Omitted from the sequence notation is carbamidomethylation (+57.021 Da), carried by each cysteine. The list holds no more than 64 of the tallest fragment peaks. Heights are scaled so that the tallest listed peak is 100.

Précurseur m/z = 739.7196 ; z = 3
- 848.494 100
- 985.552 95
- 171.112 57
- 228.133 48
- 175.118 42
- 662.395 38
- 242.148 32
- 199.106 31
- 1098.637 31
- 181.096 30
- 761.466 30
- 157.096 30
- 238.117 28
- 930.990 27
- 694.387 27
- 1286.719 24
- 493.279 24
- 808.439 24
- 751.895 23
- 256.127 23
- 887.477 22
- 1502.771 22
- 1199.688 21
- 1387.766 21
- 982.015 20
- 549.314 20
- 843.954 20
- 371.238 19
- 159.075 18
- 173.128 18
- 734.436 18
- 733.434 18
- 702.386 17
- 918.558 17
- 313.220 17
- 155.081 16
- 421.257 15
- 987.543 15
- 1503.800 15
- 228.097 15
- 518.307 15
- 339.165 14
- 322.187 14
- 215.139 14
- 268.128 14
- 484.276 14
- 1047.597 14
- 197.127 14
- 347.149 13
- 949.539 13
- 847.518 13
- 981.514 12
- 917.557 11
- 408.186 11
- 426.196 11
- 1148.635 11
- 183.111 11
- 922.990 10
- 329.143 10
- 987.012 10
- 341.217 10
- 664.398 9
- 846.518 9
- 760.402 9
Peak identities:
y7 848.494
y8 985.552
internal PT-CO 171.112
a3 228.133
y1 175.118
y5 662.395
internal LQ 242.148
internal PT 199.106
y9 1098.637
internal PT-H2O 181.096
y6 761.466
b3-H2O 238.117
y17²⁺ 930.990
y12²⁺ 694.387
y11 1286.719
y8²⁺ 493.279
y14²⁺ 808.439
y13²⁺ 751.895
b3 256.127
y16²⁺ 887.477
y13 1502.771
y10 1199.688
y12 1387.766
y18²⁺ iso1 982.015
y4 549.314
y15²⁺ 843.954
b2 159.075
internal GP 155.081
y3 421.257
b4-H2O 339.165
y2 322.187
internal TL 215.139
y8-H2O²⁺ 484.276
internal TL-H2O 197.127
y18²⁺ 981.514
b5-H2O 426.196
Sequence: TGPTSSALDTSTLHSVLQVFR (confidence 99%)
Mods: none | Monoisotopic mass: 2216.1437 Da | Share of listed intensity explained: 72% | Bonds covered: 19 of 20 | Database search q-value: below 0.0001 | Taxon: Nitrospira moscoviensis
Further peaks fit a co-eluting peptide: VGALLELDGPTTEALSKFPVR (3+, m/z 738.41): b2 157.096, b4 341.217, y3 371.238, y4 518.307, y6 733.434, y7 846.518, y8 917.557

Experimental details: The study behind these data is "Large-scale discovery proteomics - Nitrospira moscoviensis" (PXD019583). Sample: Nitrospira moscoviensis. The digest was prepared with trypsin. Tandem mass spectra were obtained on Q Exactive.